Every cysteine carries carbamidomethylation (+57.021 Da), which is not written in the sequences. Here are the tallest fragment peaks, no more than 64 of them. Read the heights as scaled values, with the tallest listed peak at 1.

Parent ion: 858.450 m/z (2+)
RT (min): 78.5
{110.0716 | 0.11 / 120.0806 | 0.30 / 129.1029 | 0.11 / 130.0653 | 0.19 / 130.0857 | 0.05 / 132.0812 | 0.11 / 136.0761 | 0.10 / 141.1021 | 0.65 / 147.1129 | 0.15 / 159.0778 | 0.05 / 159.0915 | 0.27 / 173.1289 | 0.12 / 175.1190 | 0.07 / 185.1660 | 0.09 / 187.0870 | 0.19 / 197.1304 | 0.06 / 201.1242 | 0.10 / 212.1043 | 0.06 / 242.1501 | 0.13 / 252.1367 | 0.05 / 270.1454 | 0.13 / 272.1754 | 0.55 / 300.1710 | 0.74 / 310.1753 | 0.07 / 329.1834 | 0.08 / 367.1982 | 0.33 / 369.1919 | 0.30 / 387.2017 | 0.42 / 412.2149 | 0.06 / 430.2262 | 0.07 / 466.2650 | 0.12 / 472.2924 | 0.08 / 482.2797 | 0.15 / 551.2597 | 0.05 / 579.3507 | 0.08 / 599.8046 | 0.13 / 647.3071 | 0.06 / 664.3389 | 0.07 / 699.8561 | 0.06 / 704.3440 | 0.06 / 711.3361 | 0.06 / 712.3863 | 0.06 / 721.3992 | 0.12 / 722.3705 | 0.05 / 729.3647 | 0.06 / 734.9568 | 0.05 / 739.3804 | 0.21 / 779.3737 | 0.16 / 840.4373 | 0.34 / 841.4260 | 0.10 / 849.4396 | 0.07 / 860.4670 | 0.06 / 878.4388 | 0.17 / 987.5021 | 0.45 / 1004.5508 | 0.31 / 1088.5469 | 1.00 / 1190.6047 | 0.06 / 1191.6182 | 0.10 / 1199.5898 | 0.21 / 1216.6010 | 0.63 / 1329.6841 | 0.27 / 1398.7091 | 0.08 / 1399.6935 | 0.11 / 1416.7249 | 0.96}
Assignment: LWSLQTFTCLVGYK
Reliability: highly likely, 90%
Molecular formula: C81H122N18O21S | Explained intensity: 71% | Cleavages seen: 12 of 13 | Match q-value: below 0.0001 | Protein match: Transcription initiation factor TFIID subunit 5 (TAF5, Q15542) | Neutral mass: 1714.885 Da | Order not shown by the fragments: L1-W2
Interpreted peaks: imm(F) (120.08); y1-H2O (129.10); y1-NH3 (130.09); imm(Y) (136.08); y1 (147.11); imm(W) (159.09); internal SL-CO (173.13); internal SL (201.12); internal LQ (242.15); a2 (272.18); b2 (300.17); y2 (310.18); internal SLQ (329.18); y3 (367.20); b3-H2O (369.19); b3 (387.20); y4 (466.27); b4-H2O (482.28); y5 (579.35); y10-H2O++ (599.80); y12-H2O++ (699.86); y6 (739.38); y7 (840.44); prec-H2O++ (849.44); y8 (987.50); y9 (1088.55); y10-NH3 (1199.59); y10 (1216.60); y11 (1329.68); y12-H2O (1398.71); y12-NH3 (1399.69); y12 (1416.72)

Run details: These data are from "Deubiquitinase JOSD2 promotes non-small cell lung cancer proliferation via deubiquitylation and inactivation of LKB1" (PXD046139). Source organism: Homo sapiens. Sample conditions: material: cell lysate affinity pull-down. Protease: trypsin. Instrument: Q Exactive Plus; fragmentation: HCD.